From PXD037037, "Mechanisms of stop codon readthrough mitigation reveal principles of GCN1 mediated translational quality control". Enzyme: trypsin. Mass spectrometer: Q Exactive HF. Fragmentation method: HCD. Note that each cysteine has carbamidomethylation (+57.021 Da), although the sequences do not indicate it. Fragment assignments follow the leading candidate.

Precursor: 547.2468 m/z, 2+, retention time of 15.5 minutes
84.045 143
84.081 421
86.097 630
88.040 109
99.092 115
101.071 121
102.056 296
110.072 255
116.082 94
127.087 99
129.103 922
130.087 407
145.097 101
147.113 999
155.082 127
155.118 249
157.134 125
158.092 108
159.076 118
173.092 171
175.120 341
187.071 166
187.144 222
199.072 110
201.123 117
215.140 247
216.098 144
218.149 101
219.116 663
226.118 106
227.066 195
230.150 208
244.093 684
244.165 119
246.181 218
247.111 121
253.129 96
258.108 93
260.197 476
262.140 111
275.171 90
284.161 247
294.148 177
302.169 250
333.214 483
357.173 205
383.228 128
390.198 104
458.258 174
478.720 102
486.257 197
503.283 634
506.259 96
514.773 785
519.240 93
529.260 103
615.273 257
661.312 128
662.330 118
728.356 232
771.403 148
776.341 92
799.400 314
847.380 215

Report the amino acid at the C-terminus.
K = lysine.

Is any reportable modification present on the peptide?
Yes. To be listed: oxidation on M1.

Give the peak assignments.
Imm-E-H2O at 84.045, Imm-K-NH3 at 84.081, Imm-D at 88.040, Imm-Q at 101.071, Imm-E at 102.056, y1-H2O+ at 129.103, y1-NH3+ at 130.087, y1+ at 147.113, a2+ at 219.116, b2+ at 247.111, y2+ at 262.140, y3+ at 390.198, y4+ at 519.240, y6+ at 661.312, y7+ at 776.341, y8+ at 847.380

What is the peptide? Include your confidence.
M[Oxidation]VADAAEQDK
Certainty: very strong, 99%

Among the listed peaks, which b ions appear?
b2.

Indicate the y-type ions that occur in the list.
y1, y2, y3, y4, y6, y7 and y8.